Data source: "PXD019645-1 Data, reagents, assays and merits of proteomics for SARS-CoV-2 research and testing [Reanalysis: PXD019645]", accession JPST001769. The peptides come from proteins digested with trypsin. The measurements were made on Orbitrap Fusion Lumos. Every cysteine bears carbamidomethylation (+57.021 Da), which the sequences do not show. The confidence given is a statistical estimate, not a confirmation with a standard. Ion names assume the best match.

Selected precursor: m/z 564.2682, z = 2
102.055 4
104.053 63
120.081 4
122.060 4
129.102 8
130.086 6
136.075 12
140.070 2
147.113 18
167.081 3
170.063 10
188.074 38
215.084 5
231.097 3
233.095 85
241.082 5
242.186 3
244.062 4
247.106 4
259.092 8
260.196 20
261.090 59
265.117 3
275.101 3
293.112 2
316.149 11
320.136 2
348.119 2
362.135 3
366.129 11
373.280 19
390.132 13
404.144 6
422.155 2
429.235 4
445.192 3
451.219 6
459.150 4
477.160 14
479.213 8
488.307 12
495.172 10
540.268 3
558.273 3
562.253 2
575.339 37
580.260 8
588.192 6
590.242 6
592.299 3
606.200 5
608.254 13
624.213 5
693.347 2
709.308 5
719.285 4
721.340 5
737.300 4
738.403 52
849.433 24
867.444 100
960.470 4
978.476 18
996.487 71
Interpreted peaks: 147.113 = y1 +K, 260.196 = y2 +L, 373.280 = y3 +L, 488.307 = y4 +D, 575.339 = y5 +S, 738.403 = y6 +Y, 867.444 = y7 +E, 996.487 = y8 +E, 261.090 = b2 +ME, 390.132 = b3 +E, 129.102 = y1-18, 130.086 = y1-17, 242.186 = y2-18, 849.433 = y7-18, 978.476 = y8-18, 233.095 = a2, 362.135 = a3, 231.097 = internal EE-28, 241.082 = internal EE-18, 259.092 = internal EE, 265.117 = internal EY-28, 275.101 = internal EY-18, 293.112 = internal EY, 316.149 = internal SDL, 348.119 = internal YSD-18, 366.129 = internal YSD, 404.144 = internal EEY-18, 422.155 = internal EEY, 429.235 = internal SDLL, 479.213 = internal YSDL, 495.172 = internal EYSD, 102.055 = Imm-E, 104.053 = Imm-M, 136.075 = Imm-Y
Peptide call: MEEYSDLLK
Assignment confidence: 99%
Chemical formula: C49H78N10O18S
Explained intensity: 80%
Backbone bonds with an ion: 8 of 8
Order not fixed by the main ion series: none